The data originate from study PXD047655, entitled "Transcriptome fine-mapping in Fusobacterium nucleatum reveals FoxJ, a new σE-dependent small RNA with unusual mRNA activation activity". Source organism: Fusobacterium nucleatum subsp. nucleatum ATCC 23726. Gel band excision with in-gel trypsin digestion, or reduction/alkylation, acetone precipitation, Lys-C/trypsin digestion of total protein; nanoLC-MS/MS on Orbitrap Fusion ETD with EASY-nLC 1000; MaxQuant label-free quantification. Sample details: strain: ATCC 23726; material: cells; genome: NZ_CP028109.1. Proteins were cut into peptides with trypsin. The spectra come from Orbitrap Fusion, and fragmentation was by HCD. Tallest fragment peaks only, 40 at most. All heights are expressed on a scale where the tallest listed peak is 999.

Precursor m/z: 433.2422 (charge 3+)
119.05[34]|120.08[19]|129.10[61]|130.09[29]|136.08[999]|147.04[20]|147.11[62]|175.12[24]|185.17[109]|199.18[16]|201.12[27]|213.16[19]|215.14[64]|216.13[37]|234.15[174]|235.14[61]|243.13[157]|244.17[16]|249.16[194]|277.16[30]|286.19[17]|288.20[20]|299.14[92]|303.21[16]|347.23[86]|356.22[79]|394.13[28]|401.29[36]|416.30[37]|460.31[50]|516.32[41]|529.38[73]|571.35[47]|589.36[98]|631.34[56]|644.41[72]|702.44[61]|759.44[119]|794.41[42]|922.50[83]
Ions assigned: 129.10 -> y1-H2O, 130.09 -> y1-NH3, 136.08 -> Y immonium, 147.11 -> y1, 185.17 -> a2, 213.16 -> b2, 286.19 -> y2-NH3, 303.21 -> y2, 394.13 -> int(YDD), 416.30 -> y3, 529.38 -> y4, 644.41 -> y5, 759.44 -> y6, 922.50 -> y7
First choice: IVYYDDILRK (99%)
Modified residues: none
Chemical formula: C61H96N14O17
Explained intensity: 52%
Backbone bonds with an ion: 8 of 9
Protein match: arginase (cad, D5RE99)
Residues: 679-688
Taxon: Fusobacterium nucleatum
Neutral mass: 1296.705 Da
Residues the ladder does not order: I1-V2
Likely co-fragmented peptide: YLELLSK, 2+, precursor 433.26. Ions: 234.15 -> y2, 277.16 -> b2, 347.23 -> y3, 460.31 -> y4, 589.36 -> y5, 702.44 -> y6